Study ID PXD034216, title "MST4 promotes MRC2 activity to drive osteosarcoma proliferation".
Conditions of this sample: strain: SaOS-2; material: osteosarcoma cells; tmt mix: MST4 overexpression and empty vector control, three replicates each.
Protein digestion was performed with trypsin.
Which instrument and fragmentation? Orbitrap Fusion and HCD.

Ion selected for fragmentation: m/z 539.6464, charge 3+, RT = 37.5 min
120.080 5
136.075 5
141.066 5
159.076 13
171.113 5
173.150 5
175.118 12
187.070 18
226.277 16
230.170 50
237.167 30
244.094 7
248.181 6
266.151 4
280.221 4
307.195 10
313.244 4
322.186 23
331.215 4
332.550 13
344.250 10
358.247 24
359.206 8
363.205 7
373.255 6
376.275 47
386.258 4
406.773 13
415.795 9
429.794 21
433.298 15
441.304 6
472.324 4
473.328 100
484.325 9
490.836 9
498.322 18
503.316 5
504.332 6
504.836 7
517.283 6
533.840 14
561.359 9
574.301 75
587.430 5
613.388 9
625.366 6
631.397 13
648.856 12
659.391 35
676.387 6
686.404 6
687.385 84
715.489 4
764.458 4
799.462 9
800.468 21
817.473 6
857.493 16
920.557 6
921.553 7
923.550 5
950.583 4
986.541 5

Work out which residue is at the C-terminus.
Lysine, K.

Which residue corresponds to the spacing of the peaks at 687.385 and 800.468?
The observed gap, 113.083, agrees with the residue mass of leucine or isoleucine (L/I), 113.084.

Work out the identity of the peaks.
TG-H2O internal 141.066
TG internal 159.076
GI internal 171.113
GE internal 187.070
tag ion 230.170
y2++ 237.167
GEG internal 244.094
y4-H2O++ 307.195
a1 331.215
y1 376.275
y2 473.328
b3 517.283
b4 574.301
y4-H2O 613.388
y4 631.397
a5 659.391
b5 687.385
b6 800.468
b7 857.493
b8 986.541

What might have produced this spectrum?
[TMT6plex]-ETGGILGEGTPK[TMT6plex] (confidence 99%)

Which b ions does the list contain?
b3, b4, b5, b6, b7 and b8.